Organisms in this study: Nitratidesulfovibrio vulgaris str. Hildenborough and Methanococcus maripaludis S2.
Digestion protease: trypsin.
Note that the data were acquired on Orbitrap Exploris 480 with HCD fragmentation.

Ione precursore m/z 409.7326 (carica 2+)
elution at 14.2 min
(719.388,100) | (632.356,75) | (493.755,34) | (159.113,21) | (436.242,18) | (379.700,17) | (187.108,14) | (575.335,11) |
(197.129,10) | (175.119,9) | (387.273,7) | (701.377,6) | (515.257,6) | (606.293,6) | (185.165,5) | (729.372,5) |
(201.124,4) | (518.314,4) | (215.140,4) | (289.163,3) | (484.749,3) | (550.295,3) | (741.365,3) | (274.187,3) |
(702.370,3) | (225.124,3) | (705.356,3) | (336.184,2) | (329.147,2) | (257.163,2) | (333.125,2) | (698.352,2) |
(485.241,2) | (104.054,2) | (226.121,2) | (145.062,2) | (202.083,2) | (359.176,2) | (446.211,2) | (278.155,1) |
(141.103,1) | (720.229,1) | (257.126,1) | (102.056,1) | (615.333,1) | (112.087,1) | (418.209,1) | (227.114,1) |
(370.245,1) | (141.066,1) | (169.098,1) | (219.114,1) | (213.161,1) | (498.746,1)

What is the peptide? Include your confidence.
VSGGMIVR
Assignment confidence: very high, 99%

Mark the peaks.
104.054 immonium M; 112.087 immonium R-NH3; 145.062 internal-SG; 159.113 a(2); 169.098 b(2)-H2O; 175.119 y(1); 185.165 internal-IV-CO; 187.108 b(2); 202.083 internal-SGG; 213.161 internal-IV; 226.121 b(3)-H2O; 257.163 y(2)-NH3; 274.187 y(2); 333.125 internal-SGGM; 359.176 internal-GGMI; 370.245 y(3)-NH3; 387.273 y(3); 518.314 y(4); 575.335 y(5); 615.333 y(6)-NH3; 632.356 y(6); 701.377 y(7)-H2O; 719.388 y(7)

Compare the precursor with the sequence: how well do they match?
Since the calculated m/z is 409.7313, the error works out to +3.2 ppm.

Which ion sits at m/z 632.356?
The m/z 632.356 peak is y(6), meaning the last 6 residues (GGMIVR), charge 1+.

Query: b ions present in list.
b2.